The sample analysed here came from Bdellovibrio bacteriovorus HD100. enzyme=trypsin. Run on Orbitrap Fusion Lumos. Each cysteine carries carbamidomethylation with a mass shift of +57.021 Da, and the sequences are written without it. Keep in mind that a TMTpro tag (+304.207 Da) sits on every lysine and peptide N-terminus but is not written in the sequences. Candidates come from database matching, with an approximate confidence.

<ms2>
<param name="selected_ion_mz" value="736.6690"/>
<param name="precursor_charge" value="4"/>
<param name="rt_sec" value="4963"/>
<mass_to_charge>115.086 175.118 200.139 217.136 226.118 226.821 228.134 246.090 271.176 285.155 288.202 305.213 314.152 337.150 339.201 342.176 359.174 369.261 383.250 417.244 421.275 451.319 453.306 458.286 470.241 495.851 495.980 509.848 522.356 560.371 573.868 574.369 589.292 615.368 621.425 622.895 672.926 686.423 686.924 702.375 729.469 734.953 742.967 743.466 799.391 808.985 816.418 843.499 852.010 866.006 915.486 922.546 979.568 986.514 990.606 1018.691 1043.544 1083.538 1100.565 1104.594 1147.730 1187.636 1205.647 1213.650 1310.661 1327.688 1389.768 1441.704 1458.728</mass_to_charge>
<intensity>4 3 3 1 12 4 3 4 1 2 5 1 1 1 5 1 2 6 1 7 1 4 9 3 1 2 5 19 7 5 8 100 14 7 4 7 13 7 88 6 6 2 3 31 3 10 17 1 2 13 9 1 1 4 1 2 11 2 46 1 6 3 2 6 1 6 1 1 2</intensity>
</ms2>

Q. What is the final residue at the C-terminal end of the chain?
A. R = arginine.

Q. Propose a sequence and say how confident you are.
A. {"KPALEPQIMNIGGAVNIGDEIR": "99%"}

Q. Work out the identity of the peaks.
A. 175.118 is y1 | 200.139 is NI-CO internal | 226.118 is PQ internal | 228.134 is NI internal | 246.090 is MN internal | 271.176 is y2-NH3 | 285.155 is NIG internal | 288.202 is y2 | 305.213 is whole tag | 339.201 is PQI internal | 342.176 is NIGG internal | 359.174 is IMN internal | 369.261 is b1^2 | 417.244 is y3 | 453.306 is b3^2 | 470.241 is PQIM internal | 509.848 is b4^2 | 574.369 is b5^2 | 589.292 is y5 | 622.895 is b6^2 | 686.924 is b7^2 | 702.375 is y6 | 734.953 is b8-NH3^2 | 743.466 is b8^2 | 799.391 is y7-NH3 | 808.985 is b9^2 | 816.418 is y7 | 866.006 is b10^2 | 915.486 is y8 | 922.546 is b11^2 | 979.568 is b13^2 | 986.514 is y9 | 1018.691 is b4 | 1043.544 is y10 | 1083.538 is y11-NH3 | 1100.565 is y11 | 1147.730 is b5 | 1213.650 is y12 | 1310.661 is y13-NH3 | 1327.688 is y13 | 1441.704 is y14-NH3 | 1458.728 is y14